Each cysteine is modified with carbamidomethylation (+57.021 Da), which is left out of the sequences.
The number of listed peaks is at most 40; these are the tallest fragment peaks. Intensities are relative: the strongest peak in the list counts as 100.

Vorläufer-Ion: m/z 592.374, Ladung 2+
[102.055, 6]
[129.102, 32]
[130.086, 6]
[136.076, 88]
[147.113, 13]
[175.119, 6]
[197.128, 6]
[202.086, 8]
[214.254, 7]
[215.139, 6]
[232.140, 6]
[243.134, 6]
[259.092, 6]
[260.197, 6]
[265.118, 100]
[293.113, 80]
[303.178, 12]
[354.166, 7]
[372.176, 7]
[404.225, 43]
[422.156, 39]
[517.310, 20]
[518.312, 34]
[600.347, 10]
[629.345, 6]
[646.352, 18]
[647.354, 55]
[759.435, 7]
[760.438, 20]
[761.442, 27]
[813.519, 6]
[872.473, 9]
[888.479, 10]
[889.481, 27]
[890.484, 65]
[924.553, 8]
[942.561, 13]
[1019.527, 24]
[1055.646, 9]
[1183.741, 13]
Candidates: {"KLELQQAIIK": "90%"}
PTMs: none; Elemental formula: C54H98N14O15; Monoisotopic mass: 1182.7336 Da; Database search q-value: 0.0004; Measured neutral mass: 1182.733 Da
Ions assigned: 147.113 [y1]; 260.197 [y2]; 813.519 [y7]; 942.561 [y8]; 1055.646 [y9]; 924.553 [b8]; 129.102 [y1-H2O]; 130.086 [y1-NH3]; 1183.741 [p]; 102.055 [E immonium]

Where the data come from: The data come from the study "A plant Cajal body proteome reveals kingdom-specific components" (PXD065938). Sample from Nicotiana benthamiana. The sample: material: leaf; extract: streptavidin-enriched biotinylated proteins; treatment: biotin labelling; method: Q Exactive HF, top7; pooled peak list. Digestion enzyme: trypsin. These are deconvoluted peaks, so an ion of higher charge, the precursor included, can appear at its 1+ m/z.